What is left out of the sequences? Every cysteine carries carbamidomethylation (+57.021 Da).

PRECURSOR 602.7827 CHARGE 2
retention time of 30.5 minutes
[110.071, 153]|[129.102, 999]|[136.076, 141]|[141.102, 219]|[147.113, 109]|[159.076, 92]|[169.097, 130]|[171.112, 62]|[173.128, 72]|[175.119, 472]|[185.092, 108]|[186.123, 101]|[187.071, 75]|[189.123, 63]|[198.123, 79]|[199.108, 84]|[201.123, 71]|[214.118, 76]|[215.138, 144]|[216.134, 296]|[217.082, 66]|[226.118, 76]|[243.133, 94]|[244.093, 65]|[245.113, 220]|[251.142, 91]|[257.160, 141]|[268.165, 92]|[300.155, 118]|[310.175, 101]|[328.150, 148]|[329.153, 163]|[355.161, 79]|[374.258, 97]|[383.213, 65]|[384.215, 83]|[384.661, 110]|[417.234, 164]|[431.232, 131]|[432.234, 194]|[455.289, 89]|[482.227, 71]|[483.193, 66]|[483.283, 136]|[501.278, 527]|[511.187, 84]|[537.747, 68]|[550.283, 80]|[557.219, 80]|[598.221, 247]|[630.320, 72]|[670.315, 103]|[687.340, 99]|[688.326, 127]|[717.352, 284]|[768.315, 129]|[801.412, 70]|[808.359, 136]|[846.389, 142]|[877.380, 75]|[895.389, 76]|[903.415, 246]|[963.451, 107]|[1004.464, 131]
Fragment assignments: 310.175 y2, 511.187 b5, 598.221 b6, 808.359 b8, 895.389 b9, 877.380 b9-H2O, 483.193 a5, 110.071 imm(H), 136.076 imm(Y)
First choice: GSDNHSPISKY, 65%
Observed mass: 1203.551 Da

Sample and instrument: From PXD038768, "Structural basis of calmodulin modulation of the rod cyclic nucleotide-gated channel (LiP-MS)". The analysed material came from Bos taurus. Sample details: material: rod outer segment membranes. Proteins were digested with trypsin. Acquisition details: instrument Orbitrap Exploris 480, fragmentation HCD.